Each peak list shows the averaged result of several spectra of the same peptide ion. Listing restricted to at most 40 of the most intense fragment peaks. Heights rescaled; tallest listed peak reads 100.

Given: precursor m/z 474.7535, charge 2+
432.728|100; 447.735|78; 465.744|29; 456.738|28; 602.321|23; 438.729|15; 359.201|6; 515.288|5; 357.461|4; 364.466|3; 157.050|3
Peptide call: L[+162.0528]ASGVPSR
Chance of being right: 0.90
Matched intensity: 21%
Order not fixed by the main ion series: L1-A2, G4-V5, P6-R8
Peak labels:
y3 359.201
p-H2O 2+ 465.744
y5 515.288
y6 602.321

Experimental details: Fragmented using HCD.